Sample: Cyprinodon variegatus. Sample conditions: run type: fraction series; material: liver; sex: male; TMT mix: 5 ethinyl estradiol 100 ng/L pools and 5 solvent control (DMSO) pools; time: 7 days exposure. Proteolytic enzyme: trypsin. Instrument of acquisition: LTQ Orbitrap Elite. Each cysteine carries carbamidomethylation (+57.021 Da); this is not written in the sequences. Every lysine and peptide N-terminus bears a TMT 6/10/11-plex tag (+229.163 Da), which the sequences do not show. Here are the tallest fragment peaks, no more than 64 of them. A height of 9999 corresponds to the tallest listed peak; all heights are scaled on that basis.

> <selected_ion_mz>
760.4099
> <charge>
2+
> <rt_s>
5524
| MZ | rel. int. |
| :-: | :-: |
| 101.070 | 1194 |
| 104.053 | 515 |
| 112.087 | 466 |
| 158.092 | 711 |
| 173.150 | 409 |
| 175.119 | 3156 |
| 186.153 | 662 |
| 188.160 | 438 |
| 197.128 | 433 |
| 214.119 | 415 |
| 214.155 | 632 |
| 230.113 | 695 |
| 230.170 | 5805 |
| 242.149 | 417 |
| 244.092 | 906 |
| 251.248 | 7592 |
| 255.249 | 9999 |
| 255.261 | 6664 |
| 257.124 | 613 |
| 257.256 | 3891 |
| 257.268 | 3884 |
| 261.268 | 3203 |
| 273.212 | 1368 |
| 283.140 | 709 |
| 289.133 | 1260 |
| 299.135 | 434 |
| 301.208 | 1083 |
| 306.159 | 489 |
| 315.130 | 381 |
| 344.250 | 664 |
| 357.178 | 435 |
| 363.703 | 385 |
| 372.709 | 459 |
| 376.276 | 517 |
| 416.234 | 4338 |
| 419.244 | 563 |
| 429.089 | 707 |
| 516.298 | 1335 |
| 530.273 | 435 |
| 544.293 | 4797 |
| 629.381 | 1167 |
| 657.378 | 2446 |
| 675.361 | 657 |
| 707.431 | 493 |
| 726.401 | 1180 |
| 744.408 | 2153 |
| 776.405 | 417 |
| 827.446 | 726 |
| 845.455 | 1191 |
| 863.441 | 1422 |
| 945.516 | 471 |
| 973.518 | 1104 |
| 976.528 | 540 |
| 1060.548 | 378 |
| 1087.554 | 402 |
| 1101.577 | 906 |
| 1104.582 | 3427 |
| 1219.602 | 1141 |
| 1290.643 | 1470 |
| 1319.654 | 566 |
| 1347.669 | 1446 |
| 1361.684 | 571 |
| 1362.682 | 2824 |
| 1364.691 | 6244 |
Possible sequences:
1. ADQISTQQLMR | 0.99
Mass error: +1.7 ppm | Matched intensity: 44% | Bond coverage: 10 of 10 | Protein: EH domain-containing protein 1 (A0A3Q2CW28) | Neutral mass: 1518.805 Da | Order not shown by the fragments: none
Peak annotations: 101.070 = immonium Q | 104.053 = immonium M | 112.087 = immonium R-17 | 158.092 = y1-17 | 175.119 = y1 | 230.170 = cleaved tag | 273.212 = a1 | 289.133 = y2-17 | 301.208 = b1 | 306.159 = y2 | 357.178 = internal-DQI | 416.234 = b2 | 419.244 = y3 | 516.298 = a3 | 530.273 = y4-17 | 544.293 = b3 | 629.381 = a4 | 657.378 = b4 | 675.361 = y5 | 726.401 = b5-18 | 744.408 = b5 | 776.405 = y6 | 827.446 = b6-18 | 845.455 = b6 | 863.441 = y7 | 945.516 = a7 | 973.518 = b7 | 976.528 = y8 | 1087.554 = y9-17 | 1101.577 = b8 | 1104.582 = y9 | 1219.602 = y10